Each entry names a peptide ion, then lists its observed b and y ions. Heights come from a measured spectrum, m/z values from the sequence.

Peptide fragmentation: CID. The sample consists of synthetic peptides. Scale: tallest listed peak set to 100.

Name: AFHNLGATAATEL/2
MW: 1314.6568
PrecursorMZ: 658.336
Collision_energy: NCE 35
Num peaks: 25
261.145 7 y2
356.172 7 b3
362.192 11 y3
433.229 8 y4
442.225 5 b9 2+
470.215 8 b4
477.743 11 b10 2+
504.266 8 y5
528.267 24 b11 2+
549.283 5 y11 2+
583.299 85 b5
592.788 100 b12 2+
605.314 22 y6
622.817 7 y12 2+
640.320 67 b6
676.351 4 y7
711.357 18 b7
733.373 5 y8
812.405 16 b8
846.457 3 y9
883.442 17 b9
954.479 41 b10
960.500 3 y10
1055.527 29 b11
1184.569 2 b12

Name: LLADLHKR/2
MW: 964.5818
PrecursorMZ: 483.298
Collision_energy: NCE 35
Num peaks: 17
175.119 12 y1
227.175 20 b2
277.182 8 y4 2+
298.213 4 b3
303.214 10 y2
334.696 4 y5 2+
370.214 77 y6 2+
413.239 16 b4
426.756 54 y7 2+
440.273 24 y3
526.324 3 b5
553.357 27 y4
663.382 8 b6
668.384 21 y5
739.421 100 y6
791.477 14 b7
852.505 2 y7

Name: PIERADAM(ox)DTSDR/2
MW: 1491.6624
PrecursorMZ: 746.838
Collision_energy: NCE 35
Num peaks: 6
478.226 100 y4
577.249 20 y10 2+
682.352 90 b6
811.325 60 y7
1015.451 70 b9
1318.558 30 b12

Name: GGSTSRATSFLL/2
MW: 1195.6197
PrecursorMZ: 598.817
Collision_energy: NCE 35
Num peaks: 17
245.186 12 y2
392.254 4 y3
476.728 13 b10 2+
479.286 8 y4
498.280 2 y9 2+
533.270 100 b11 2+
541.796 2 y10 2+
546.263 5 b6
580.334 20 y5
617.300 7 b7
651.371 2 y6
718.348 23 b8
805.380 15 b9
807.472 2 y7
894.504 3 y8
952.448 39 b10
1065.532 8 b11

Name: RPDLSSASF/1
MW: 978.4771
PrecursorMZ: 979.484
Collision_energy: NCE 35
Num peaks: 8
369.188 100 b3
482.272 38 b4
569.304 11 b5
611.304 5 y6
656.336 13 b6
727.373 30 b7
814.405 55 b8
823.383 12 y8

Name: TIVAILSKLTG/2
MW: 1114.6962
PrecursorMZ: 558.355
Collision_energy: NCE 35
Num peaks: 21
177.087 6 y2
215.139 2 b2
290.171 2 y3
314.207 3 b3
385.245 3 b4
413.773 4 b8 2+
418.266 8 y4
451.289 2 y9 2+
470.315 13 b9 2+
498.329 13 b5
505.298 12 y5
507.832 10 y10 2+
520.839 100 b10 2+
611.413 6 b6
618.382 6 y6
698.445 6 b7
731.466 3 y7
802.503 3 y8
826.540 8 b8
901.572 4 y9
939.624 40 b9

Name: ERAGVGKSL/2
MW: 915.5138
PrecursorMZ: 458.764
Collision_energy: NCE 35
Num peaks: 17
132.102 2 y1
219.134 39 y2
286.151 8 b2
347.229 5 y3
349.701 14 b7 2+
357.188 3 b3
393.217 84 b8 2+
394.243 53 y8 2+
404.250 9 y4
414.210 10 b4
503.319 3 y5
513.278 30 b5
560.340 3 y6
570.299 35 b6
631.377 7 y7
698.394 100 b7
785.426 1 b8